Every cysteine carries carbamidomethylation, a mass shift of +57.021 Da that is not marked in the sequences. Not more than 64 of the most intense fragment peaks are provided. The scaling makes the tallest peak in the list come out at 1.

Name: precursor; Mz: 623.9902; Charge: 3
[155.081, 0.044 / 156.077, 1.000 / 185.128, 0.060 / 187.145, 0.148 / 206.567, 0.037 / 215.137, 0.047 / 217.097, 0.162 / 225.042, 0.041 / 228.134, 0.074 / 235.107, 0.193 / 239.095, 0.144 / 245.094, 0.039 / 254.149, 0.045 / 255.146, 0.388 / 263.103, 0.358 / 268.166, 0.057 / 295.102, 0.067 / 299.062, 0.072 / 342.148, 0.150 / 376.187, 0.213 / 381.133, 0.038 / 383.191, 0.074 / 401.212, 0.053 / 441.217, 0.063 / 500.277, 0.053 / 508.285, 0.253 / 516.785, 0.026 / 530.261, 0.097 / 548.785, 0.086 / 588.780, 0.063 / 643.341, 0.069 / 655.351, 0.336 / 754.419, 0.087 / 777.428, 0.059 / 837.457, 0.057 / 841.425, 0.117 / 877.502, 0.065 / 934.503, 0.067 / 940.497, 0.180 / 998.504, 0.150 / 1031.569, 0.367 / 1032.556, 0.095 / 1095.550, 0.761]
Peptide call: FDLATINPPM(ox)VFGPVVH [98%]
Modified residues: oxidation on M10; Chemical formula: C88H132N20O23S; Precursor mass error: -0.4 ppm; Matched intensity: 71%; Backbone bonds with an ion: 9 of 16; From protein: NAD-dependent epimerase/dehydratase domain-containing protein (SMACR_04076, A0A8S8ZKU8); Protein's organism: Sordaria macrospora; Cleavage: one end was not made by the enzyme; Residues the ladder does not order: F1-D2, A4-N7, P9-M10, G13-V15
Identified fragments: 155.081 -> int GP | 156.077 -> y_1 | 185.128 -> int LA | 187.145 -> int TI-28 | 215.137 -> int TI | 228.134 -> int IN | 235.107 -> a_2 | 245.094 -> b_2-18 | 254.149 -> int GPV | 255.146 -> y_2 | 263.103 -> b_2 | 342.148 -> int PPM(ox) | 376.187 -> b_3 | 441.217 -> int PPM(ox)V | 508.285 -> y_5 | 530.261 -> b_5-18 | 643.341 -> b_6-18 | 655.351 -> y_6 | 754.419 -> y_7 | 837.457 -> y_8-64 | 998.504 -> y_9 | 1095.550 -> y_10

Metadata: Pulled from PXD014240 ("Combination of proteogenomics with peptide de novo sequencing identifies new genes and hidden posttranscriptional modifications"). Species: Sordaria macrospora. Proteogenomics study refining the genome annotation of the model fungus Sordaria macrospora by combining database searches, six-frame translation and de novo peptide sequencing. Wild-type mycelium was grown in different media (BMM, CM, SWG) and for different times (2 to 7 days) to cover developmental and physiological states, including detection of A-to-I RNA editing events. Conditions of this sample: strain: R19027 (wild type); genotype: wild type; genome: PRJNA391581; material: mycelium; time: 7 days; medium: BMM liquid medium; method: trypsin digestion, pH 8. The protein sample was treated with trypsin for digestion.